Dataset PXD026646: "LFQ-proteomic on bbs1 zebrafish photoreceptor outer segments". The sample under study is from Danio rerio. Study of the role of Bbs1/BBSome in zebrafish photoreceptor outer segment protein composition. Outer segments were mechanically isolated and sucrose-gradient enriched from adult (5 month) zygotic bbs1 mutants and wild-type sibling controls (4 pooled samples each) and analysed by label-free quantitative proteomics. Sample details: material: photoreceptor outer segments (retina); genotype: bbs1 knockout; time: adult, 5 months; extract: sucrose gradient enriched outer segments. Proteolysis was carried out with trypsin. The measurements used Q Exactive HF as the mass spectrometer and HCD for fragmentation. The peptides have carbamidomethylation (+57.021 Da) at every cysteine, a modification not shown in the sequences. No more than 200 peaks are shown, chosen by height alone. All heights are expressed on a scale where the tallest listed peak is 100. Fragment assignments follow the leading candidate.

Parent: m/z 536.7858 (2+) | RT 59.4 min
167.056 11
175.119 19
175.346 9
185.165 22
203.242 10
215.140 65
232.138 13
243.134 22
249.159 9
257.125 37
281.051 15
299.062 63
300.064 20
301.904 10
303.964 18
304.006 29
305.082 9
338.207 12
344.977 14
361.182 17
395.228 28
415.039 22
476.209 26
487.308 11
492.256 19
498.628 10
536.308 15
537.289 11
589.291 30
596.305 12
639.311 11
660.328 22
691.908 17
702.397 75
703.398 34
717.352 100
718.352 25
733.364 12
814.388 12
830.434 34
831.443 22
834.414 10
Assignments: 175.119 is y1+ | 232.138 is y2+ | 361.182 is y3+ | 476.209 is y4+ | 589.291 is y5+ | 660.328 is y6+ | 717.352 is y7+ | 830.434 is y8+ | 243.134 is b2+ | 338.207 is b3-H2O+ | 395.228 is b4-H2O+ | 215.140 is a2+ | 718.352 is y7+ isotope | 831.443 is y8+ isotope
Best candidate: ELLGALDEGR
Probability correct: 0.99
Other candidates: none in contention
Modifications: none | Elemental formula: C45H77N13O17 | Matched intensity: 44% | Bonds covered: 8 of 9 | Species: Danio rerio | Order not shown by the fragments: E1-L2